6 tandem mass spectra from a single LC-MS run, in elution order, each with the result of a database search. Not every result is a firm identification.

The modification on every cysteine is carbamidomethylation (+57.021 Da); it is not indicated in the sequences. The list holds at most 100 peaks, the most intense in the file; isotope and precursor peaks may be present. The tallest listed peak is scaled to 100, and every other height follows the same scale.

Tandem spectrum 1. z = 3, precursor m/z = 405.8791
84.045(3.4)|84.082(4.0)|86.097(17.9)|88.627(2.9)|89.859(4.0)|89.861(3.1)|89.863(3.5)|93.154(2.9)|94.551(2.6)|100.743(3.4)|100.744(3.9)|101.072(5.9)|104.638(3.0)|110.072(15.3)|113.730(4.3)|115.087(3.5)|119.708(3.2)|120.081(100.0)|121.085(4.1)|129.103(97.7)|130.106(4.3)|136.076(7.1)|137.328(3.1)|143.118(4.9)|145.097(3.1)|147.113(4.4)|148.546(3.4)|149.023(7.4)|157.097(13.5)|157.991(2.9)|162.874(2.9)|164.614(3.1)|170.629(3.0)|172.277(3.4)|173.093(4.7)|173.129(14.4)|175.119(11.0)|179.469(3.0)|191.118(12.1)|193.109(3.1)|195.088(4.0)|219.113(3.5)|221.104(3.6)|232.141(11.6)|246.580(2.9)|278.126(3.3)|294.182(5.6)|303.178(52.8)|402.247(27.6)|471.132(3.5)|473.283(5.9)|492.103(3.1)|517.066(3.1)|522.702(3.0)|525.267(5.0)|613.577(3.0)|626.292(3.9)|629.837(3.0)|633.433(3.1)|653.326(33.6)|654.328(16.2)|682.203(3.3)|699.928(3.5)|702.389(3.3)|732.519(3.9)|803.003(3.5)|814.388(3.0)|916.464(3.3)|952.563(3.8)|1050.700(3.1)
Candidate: FAGHTGATAVAGR
Confidence: strong
Lower-ranked matches: n/a
Intensity explained: 41% | Bonds covered: 7 of 12 | Neutral mass: 1214.615 Da
Fragment annotation:
mz,ion
110.072,immonium H
120.081,immonium F
121.085,immonium F iso1
145.097,internal-AT-CO
173.093,internal-AT
175.119,y1
191.118,a2
195.088,internal-GH
219.113,b2
232.141,y2
303.178,y3
402.247,y4
473.283,y5
702.389,y8
814.388,b9

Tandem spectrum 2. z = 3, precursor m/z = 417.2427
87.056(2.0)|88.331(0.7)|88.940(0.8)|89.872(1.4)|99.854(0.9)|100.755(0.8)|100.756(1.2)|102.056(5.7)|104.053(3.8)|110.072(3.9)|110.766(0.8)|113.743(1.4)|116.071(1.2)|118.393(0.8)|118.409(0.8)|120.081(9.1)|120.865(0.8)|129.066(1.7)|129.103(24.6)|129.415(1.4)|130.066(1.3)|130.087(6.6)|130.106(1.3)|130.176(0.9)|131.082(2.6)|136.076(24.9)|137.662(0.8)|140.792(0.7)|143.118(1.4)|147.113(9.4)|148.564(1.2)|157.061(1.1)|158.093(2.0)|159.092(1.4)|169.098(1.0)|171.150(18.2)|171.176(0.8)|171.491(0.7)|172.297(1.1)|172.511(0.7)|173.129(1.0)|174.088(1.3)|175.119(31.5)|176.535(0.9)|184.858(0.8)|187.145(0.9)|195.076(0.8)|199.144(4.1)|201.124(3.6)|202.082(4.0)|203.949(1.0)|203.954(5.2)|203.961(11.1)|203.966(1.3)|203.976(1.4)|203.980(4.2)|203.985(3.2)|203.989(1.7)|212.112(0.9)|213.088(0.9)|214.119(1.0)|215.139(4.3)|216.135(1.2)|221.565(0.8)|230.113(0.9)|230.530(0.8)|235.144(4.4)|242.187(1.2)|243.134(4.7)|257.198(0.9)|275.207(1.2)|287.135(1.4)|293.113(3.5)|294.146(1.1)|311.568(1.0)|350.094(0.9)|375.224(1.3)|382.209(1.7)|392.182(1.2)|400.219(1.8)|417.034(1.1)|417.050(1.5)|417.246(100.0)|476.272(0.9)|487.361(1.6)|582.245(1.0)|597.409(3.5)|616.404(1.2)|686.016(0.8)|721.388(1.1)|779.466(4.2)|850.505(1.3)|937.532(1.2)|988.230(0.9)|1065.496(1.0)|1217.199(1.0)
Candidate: VVNSAYEVIKK
Confidence: very strong
Lower-ranked matches: n/a
Intensity explained: 56% | Bonds covered: 8 of 10 | Neutral mass: 1248.706 Da
Fragment annotation:
mz,ion
87.056,immonium N
102.056,immonium E
129.103,y1-H2O
130.087,y1-NH3
136.076,immonium Y
147.113,y1
171.150,a2
199.144,b2
257.198,y2-H2O
275.207,y2
382.209,b4-H2O
392.182,internal-YEV
400.219,b4
417.246,precursor^3
487.361,y4
616.404,y5
779.466,y6
850.505,y7
937.532,y8

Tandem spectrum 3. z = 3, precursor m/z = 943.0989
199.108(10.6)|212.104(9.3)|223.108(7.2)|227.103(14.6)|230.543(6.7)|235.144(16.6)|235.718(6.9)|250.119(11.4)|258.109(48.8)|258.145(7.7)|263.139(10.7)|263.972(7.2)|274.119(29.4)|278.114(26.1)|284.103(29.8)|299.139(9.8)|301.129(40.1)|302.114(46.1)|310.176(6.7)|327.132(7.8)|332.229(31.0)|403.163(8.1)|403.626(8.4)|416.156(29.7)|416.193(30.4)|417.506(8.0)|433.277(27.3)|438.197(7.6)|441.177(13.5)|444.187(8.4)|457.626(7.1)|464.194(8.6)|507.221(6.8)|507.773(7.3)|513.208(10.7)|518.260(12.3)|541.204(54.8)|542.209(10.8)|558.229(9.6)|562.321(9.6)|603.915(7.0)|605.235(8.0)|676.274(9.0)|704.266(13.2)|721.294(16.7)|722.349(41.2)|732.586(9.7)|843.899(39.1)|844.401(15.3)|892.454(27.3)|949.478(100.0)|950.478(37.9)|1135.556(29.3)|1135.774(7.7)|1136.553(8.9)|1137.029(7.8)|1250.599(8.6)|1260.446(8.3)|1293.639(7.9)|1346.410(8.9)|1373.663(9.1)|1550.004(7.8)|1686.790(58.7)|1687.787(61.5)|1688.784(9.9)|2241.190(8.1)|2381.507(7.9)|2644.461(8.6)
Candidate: not identified
Neutral mass: 2826.275 Da

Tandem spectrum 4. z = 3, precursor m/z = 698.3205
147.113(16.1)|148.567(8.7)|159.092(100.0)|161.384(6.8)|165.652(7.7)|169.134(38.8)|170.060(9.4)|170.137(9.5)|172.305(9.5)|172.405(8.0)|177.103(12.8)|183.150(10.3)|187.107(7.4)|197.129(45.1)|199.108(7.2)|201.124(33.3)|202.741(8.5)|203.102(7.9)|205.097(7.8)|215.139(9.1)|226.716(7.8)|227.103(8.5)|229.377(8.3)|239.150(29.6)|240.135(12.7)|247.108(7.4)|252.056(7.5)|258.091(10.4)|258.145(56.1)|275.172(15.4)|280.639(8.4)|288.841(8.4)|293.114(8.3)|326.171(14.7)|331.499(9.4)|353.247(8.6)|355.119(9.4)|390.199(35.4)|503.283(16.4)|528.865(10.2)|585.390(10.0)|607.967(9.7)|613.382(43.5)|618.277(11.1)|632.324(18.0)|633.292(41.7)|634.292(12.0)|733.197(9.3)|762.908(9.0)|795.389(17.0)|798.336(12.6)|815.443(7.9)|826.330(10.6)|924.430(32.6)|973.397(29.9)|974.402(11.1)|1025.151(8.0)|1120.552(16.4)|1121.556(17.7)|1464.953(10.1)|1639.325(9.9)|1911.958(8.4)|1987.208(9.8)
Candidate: unidentified
Neutral mass: 2091.940 Da

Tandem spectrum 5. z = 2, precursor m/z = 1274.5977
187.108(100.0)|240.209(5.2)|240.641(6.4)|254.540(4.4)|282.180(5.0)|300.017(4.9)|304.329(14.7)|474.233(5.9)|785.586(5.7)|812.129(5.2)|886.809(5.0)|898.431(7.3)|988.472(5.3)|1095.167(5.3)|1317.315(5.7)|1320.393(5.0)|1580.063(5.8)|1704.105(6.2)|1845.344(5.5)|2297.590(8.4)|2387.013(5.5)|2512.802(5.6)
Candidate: no reliable match
Neutral mass: 2547.181 Da

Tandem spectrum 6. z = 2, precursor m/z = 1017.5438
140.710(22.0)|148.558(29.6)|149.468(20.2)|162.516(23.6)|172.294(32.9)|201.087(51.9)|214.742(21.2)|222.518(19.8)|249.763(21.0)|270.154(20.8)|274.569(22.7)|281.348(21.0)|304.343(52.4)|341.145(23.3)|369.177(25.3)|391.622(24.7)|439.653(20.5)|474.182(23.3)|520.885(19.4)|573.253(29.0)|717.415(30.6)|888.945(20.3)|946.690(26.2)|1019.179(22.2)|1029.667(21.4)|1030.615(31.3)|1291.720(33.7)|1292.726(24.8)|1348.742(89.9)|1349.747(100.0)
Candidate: EALDSAVGGGFSLIQTLVEK
Confidence: strong
Lower-ranked matches: n/a
Intensity explained: 39% | Bonds covered: 5 of 19 | Neutral mass: 2033.073 Da
Fragment annotation:
mz,ion
201.087,b2
717.415,y6
1030.615,y9
1291.720,y12
1292.726,y12 iso1
1348.742,y13
1349.747,y13 iso1

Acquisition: Proteins were subjected to digestion with trypsin. The mass spectrometer used for acquisition was Q Exactive.